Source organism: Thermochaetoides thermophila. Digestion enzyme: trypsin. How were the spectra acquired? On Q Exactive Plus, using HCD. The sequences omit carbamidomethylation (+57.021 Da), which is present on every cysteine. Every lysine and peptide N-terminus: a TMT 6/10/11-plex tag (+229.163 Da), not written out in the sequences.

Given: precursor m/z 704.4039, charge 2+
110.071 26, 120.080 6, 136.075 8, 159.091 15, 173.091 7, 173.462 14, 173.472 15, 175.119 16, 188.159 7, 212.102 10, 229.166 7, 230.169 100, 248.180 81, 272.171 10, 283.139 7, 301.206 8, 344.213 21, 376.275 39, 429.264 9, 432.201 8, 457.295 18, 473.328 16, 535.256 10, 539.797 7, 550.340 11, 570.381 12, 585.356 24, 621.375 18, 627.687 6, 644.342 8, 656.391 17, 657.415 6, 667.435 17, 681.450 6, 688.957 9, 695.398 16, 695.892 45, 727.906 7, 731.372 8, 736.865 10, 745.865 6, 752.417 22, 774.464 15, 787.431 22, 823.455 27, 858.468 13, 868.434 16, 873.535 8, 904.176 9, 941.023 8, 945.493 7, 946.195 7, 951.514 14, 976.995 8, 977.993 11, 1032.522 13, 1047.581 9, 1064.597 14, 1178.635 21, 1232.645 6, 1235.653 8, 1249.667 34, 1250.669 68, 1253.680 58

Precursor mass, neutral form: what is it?
1406.793 Da, calculated as (m/z − 1.00728) × 2.

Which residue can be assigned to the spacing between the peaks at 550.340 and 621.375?
The residue matching the gap of 71.035 is alanine (A), residue mass 71.037.

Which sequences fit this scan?
  NLQAMASSK	confident, 99%

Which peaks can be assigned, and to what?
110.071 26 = ?, 120.080 6 = ?, 136.075 8 = ?, 159.091 15 = ?, 173.091 7 = ?, 173.462 14 = ?, 173.472 15 = ?, 175.119 16 = ?, 188.159 7 = ?, 212.102 10 = ?, 229.166 7 = ?, 230.169 100 = tag ion, 248.180 81 = ?, 272.171 10 = ?, 283.139 7 = ?, 301.206 8 = ?, 344.213 21 = b1, 376.275 39 = y1, 429.264 9 = ?, 432.201 8 = ?, 457.295 18 = b2, 473.328 16 = ?, 535.256 10 = ?, 539.797 7 = ?, 550.340 11 = y3, 570.381 12 = ?, 585.356 24 = b3, 621.375 18 = y4, 627.687 6 = ?, 644.342 8 = ?, 656.391 17 = b4, 657.415 6 = ?, 667.435 17 = ?, 681.450 6 = ?, 688.957 9 = ?, 695.398 16 = prec-H2O 2+, 695.892 45 = prec-NH3 2+, 727.906 7 = ?, 731.372 8 = ?, 736.865 10 = ?, 745.865 6 = ?, 752.417 22 = y5, 774.464 15 = ?, 787.431 22 = b5, 823.455 27 = y6, 858.468 13 = b6, 868.434 16 = ?, 873.535 8 = ?, 904.176 9 = ?, 941.023 8 = ?, 945.493 7 = b7, 946.195 7 = ?, 951.514 14 = y7, 976.995 8 = ?, 977.993 11 = ?, 1032.522 13 = b8, 1047.581 9 = y8-NH3, 1064.597 14 = y8, 1178.635 21 = ?, 1232.645 6 = ?, 1235.653 8 = ?, 1249.667 34 = ?, 1250.669 68 = ?, 1253.680 58 = ?

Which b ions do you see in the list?
b1, b2, b3, b4, b5, b6, b7 and b8.

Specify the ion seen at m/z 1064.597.
The signal at m/z 1064.597 is annotated y8: the last 8 residues (LQAMASSK), charge 1+.

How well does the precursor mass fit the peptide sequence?
The mass error is -1.8 ppm, as the calculated m/z is 704.4051.